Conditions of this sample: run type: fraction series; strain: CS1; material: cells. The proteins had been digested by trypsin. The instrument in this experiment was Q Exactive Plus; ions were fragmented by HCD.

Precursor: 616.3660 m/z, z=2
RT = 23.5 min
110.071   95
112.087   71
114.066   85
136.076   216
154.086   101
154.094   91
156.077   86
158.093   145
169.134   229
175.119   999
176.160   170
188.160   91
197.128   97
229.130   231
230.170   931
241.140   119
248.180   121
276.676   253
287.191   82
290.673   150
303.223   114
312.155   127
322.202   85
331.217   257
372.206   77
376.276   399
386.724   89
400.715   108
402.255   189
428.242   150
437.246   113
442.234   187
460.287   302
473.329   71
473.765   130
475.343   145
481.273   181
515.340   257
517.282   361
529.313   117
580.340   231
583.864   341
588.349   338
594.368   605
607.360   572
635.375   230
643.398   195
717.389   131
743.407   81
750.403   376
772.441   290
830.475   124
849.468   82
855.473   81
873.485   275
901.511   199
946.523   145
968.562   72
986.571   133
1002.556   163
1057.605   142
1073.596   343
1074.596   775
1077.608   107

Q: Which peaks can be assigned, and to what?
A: 175.12 -> y1, 460.29 -> y4, 717.39 -> y6, 830.48 -> y7, 901.51 -> y8, 331.22 -> b1, 402.26 -> b2, 515.34 -> b3, 643.40 -> b4, 772.44 -> b5, 873.49 -> b6, 986.57 -> b7, 1057.61 -> b8, 158.09 -> y1-NH3, 229.13 -> y2-NH3, 855.47 -> b6-H2O, 968.56 -> b7-H2O, 303.22 -> a1, 607.36 -> precursor-H2O(2+), 112.09 -> immonium R-NH3, 230.17 -> whole tag

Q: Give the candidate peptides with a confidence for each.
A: (tmt)-TALQETIAR (0.99)
Likely co-fragmented peptide: (tmt)-GHGVYGTPVDC(cam)VK(tmt), 3+, precursor 616.33. Ions: 376.28 -> y1, 475.34 -> y2, 481.27 -> b3, 580.34 -> b4, 635.38 -> y3, 743.41 -> b5, 750.40 -> y4, 849.47 -> y5, 946.52 -> y6